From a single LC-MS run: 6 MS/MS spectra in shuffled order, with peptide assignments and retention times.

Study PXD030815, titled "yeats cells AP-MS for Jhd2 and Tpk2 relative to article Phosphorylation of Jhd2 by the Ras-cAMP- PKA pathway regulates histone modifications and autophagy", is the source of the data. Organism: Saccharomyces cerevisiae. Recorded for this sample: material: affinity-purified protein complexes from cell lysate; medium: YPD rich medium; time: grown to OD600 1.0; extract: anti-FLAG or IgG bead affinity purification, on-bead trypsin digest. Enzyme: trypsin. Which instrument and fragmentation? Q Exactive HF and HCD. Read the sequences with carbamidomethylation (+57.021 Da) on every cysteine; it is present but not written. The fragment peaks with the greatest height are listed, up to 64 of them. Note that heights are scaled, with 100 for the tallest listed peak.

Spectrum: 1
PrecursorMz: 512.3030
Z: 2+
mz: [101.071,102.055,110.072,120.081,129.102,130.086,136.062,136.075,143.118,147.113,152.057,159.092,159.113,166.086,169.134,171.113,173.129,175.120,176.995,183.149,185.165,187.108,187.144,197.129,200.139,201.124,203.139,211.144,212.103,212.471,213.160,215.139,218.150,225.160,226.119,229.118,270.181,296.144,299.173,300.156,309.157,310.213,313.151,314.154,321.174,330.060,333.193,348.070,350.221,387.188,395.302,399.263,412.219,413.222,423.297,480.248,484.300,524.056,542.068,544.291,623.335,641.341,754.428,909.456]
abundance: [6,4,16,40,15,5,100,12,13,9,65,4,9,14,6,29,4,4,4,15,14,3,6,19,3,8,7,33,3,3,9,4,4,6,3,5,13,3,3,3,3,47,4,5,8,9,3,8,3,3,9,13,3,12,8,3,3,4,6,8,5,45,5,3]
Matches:
  VAVLPPNWK 99%
Assignments: y1 at 147.113 | y2 at 333.193 | y4 at 544.291 | y5 at 641.341 | y5 2+ at 321.174 | y6 at 754.428 | b2 at 171.113 | b3 at 270.181 | y1-H2O at 129.102 | y1-NH3 at 130.086 | a2 at 143.118 | Imm-W at 159.092
RT (min): 25.3

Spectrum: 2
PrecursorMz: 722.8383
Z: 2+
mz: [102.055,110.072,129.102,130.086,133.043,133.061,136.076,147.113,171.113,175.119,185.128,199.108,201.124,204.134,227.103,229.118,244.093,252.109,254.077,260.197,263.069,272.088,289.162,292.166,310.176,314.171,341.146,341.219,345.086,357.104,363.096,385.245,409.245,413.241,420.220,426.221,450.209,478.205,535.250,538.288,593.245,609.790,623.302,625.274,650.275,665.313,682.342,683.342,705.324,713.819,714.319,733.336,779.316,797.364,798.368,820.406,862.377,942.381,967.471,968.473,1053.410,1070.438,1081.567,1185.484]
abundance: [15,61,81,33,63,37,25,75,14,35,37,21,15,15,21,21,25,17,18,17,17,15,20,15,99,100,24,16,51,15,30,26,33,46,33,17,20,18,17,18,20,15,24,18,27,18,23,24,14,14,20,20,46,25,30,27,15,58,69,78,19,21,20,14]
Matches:
  PENHFTSEENLK 99%
Assignments: y1 at 147.113 | y2 at 260.197 | y7 at 820.406 | y8 at 967.471 | y10 2+ at 609.790 | b2 at 227.103 | b3 at 341.146 | b4 at 478.205 | b5 at 625.274 | b10 at 1185.484 | b10 2+ at 593.245 | y1-H2O at 129.102 | y1-NH3 at 130.086 | y11-H2O 2+ at 665.313 | a2 at 199.108 | a4 at 450.209 | precursor-NH3 2+ at 714.319 | Imm-E at 102.055 | Imm-H at 110.072 | y8 iso1 at 968.473
RT (min): 10.3

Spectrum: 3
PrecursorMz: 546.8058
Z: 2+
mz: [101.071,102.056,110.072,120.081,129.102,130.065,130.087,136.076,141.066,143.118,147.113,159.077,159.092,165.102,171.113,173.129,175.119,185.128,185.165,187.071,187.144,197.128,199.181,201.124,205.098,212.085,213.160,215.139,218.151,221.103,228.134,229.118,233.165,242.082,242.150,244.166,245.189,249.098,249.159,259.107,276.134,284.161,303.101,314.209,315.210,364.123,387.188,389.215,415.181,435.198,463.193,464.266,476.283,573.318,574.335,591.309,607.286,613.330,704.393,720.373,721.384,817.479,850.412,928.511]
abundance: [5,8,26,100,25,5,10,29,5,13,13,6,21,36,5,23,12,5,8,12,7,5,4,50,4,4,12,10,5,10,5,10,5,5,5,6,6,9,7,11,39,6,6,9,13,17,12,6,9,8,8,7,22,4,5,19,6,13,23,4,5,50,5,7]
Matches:
  FQLIDSTLR 99%
Assignments: y1 at 175.119 | y4 at 476.283 | y5 at 591.309 | y6 at 704.393 | y7 at 817.479 | b2 at 276.134 | b3 at 389.215 | y8-NH3 at 928.511 | y8-H2O 2+ at 464.266 | b2-NH3 at 259.107 | Imm-Q at 101.071 | Imm-F at 120.081
RT (min): 36.4

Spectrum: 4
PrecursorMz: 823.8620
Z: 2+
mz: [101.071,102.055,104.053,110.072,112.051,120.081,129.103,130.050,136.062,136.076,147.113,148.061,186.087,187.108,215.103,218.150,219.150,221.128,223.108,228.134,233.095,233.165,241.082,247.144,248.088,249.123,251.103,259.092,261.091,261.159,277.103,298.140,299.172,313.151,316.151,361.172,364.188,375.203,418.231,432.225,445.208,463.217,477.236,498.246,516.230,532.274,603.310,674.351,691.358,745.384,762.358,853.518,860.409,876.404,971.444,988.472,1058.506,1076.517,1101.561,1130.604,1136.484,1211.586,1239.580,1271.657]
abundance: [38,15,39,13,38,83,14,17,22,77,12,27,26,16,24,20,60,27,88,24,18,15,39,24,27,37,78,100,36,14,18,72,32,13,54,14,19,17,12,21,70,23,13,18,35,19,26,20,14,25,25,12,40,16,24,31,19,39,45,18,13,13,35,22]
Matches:
  SYIFGGHVSQYMEE 99%
Assignments: y1 at 148.061 | y2 at 277.103 | b2 at 251.103 | b3 at 364.188 | b7 at 762.358 | b10 at 1076.517 | b11 at 1239.580 | y1-H2O at 130.050 | y2-H2O at 259.092 | b2-H2O at 233.095 | b10-H2O at 1058.506 | a2 at 223.108 | a11 at 1211.586 | IFGG internal at 375.203 | Imm-Q at 101.071 | Imm-E at 102.055 | Imm-M at 104.053 | Imm-H at 110.072 | Imm-F at 120.081 | Imm-Y at 136.076
RT (min): 42.6

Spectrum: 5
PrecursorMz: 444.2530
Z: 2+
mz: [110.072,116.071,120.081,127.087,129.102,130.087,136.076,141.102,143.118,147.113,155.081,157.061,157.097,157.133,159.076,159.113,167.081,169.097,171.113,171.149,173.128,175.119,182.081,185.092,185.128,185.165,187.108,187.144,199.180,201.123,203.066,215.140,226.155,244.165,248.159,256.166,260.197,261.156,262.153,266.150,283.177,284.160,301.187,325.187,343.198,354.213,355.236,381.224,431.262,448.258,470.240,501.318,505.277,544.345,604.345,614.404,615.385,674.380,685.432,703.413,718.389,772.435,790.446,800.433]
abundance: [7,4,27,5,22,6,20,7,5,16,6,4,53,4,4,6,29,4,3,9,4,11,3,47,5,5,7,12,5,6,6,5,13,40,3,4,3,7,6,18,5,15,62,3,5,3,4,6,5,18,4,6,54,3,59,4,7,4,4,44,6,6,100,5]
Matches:
  PSVVGFGPK 99%
Assignments: y1 at 147.113 | y2 at 244.165 | y3 at 301.187 | y4 at 448.258 | y5 at 505.277 | y6 at 604.345 | y7 at 703.413 | y8 at 790.446 | b2 at 185.092 | b3 at 284.160 | y1-H2O at 129.102 | y1-NH3 at 130.087 | y2-H2O at 226.155 | y3-H2O at 283.177 | y8-H2O at 772.435 | b2-H2O at 167.081 | b3-H2O at 266.150 | a2 at 157.097 | a3 at 256.166 | GP-CO internal at 127.087 | GP internal at 155.081 | SV-CO internal at 159.113 | SV-H2O internal at 169.097 | SV internal at 187.108 | SVVG internal at 343.198 | Imm-F at 120.081
RT (min): 17.0

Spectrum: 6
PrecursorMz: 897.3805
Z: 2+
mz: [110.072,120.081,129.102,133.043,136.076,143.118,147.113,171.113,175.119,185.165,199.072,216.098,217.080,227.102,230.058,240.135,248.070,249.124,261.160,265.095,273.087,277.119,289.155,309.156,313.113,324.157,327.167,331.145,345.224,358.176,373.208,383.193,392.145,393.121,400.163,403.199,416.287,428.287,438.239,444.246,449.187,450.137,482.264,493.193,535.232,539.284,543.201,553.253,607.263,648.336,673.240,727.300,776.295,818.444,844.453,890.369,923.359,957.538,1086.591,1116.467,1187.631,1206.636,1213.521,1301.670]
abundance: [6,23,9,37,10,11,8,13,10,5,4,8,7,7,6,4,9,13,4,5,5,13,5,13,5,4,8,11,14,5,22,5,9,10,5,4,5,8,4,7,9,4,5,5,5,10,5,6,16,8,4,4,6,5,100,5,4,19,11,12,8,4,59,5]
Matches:
  GICSYPPEYCEFSGK 99%
Assignments: y1 at 147.113 | y4 at 438.239 | y7 at 890.369 | y9 at 1116.467 | y10 at 1213.521 | y10 2+ at 607.263 | b2 at 171.113 | b3 at 331.145 | y1-H2O at 129.102 | b4-H2O at 400.163 | a2 at 143.118 | PPE internal at 324.157 | YPP internal at 358.176 | PPEYCE internal at 776.295 | Imm-F at 120.081 | Imm-C(cam) at 133.043 | Imm-Y at 136.076
RT (min): 29.9